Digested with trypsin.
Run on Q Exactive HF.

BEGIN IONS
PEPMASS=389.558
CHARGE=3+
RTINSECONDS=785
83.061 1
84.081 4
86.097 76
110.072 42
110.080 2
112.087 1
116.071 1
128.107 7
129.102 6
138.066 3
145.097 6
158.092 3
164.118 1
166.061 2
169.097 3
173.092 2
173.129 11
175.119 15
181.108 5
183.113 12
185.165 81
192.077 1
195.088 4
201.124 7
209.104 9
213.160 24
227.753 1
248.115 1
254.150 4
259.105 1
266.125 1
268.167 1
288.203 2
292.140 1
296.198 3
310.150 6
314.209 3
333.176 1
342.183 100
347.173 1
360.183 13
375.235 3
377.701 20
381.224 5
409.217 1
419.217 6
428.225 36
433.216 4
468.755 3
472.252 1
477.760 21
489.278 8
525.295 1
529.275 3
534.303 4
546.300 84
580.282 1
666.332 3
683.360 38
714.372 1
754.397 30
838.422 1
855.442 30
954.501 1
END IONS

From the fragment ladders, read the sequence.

In neutral form, the 3+ precursor at m/z 389.558 has a mass of 1165.652 Da.

y series read C-terminus first; origin at water plus a proton (19.018):
y1 175.119: +156.101 = R
y2 288.203: +113.084 = L/I
y3 375.235: +87.032 = S
y4 489.278: +114.043 = N
y5 546.300: +57.022 = G
y6 683.360: +137.060 = H
y7 754.397: +71.037 = A
y8 855.442: +101.045 = T
Mass difference, last y ion to MH+: 311.22 = a stretch that the mass alone does not identify

Together the steps give [311.22]TAHGNSLR, with each open stretch written as its mass. L is written for L/I.

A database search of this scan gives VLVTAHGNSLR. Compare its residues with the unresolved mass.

The gap of 311.22 is VLV, calculated 311.221.
Peptide mass: 1165.657 Da (calculated).

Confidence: near certain
Peak assignments:
* 342.183 = y6(2+)
* 546.300 = y5
* 185.165 = a2
* 86.097 = immonium L/I
* 110.072 = immonium H
* 683.360 = y6
* 428.225 = y8(2+)
* 754.397 = y7
* 855.442 = y8
* 213.160 = b2
* 477.760 = y9(2+)
* 377.701 = y7(2+)
* 175.119 = y1
* 183.113 = VT-H2O internal
* 173.129 = VT-CO internal
* 209.104 = AH internal
* 489.278 = y4
* 201.124 = VT internal
* 310.150 = TAH internal
* 145.097 = TA-CO internal
* 419.217 = y8-H2O(2+)
* 181.108 = AH-CO internal
* 534.303 = y10(2+)
* 195.088 = HG internal
* 158.092 = y1-NH3
* 375.235 = y3
* 529.275 = y5-NH3
* 314.209 = LVT internal
* 468.755 = y9-H2O(2+)
* 296.198 = LVT-H2O internal
* 666.332 = y6-NH3
* 288.203 = y2
* 173.092 = TA internal
* 838.422 = y8-NH3
* 409.217 = VTAH internal
* 292.140 = TAH-H2O internal
* 333.176 = y6-H2O(2+)
* 112.087 = immonium R-NH3
* 266.125 = AHG internal
* 525.295 = y10-H2O(2+)
* 472.252 = y4-NH3
* 259.105 = GNS internal